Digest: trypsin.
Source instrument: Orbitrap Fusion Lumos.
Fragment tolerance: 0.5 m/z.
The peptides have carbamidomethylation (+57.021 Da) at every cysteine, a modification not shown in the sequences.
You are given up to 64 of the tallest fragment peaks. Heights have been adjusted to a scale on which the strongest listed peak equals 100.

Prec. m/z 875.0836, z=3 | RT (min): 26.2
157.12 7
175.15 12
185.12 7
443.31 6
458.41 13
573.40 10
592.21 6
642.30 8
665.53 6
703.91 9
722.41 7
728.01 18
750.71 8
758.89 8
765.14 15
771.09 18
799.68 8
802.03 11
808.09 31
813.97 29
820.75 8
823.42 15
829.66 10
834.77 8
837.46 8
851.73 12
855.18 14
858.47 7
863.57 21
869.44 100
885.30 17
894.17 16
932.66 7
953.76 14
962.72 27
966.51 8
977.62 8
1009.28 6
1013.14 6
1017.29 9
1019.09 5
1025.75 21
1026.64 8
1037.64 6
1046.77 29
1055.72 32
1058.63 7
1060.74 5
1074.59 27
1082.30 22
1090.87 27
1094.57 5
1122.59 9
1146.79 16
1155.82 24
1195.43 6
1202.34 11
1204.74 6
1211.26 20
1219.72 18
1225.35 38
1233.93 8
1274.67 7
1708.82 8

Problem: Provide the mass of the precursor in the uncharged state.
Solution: Evaluating 3 × (m/z − 1.00728) gives 2622.229 Da.

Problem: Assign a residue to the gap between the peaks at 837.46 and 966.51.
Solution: Spacing 129.05 -> glutamate (E), residue mass 129.04.

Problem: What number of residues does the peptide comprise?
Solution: 23 residues long.

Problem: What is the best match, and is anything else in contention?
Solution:
1. ALEEAGEHEQAEEVADRADEIRR, 99%

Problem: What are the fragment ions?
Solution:
175.15: y1
573.40: y4
458.41: y7 2+
665.53: y11 2+
829.66: y14 2+
894.17: y15 2+
962.72: y16 2+
642.30: y16 3+
1055.72: y18 2+
728.01: y19 3+
1155.82: y20 2+
771.09: y20 3+
813.97: y21 3+
851.73: y22 3+
185.12: b2
443.31: b4
837.46: b8
966.51: b9
1094.57: b10
1708.82: b16
855.18: b16 2+
1025.75: b19 2+
1225.35: b22 2+
1046.77: y18-H2O 2+
1211.26: y21-H2O 2+
808.09: y21-H2O 3+ or y21-NH3 3+
1017.29: b19-H2O 2+ or b19-NH3 2+
1082.30: y19-H2O 2+ or b20-NH3 2+
1090.87: b20 2+ or y19 2+
1146.79: y20-H2O 2+ or b21 2+
869.44: precursor-H2O 3+

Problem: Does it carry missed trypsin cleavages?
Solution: 2, located after R17 and R22.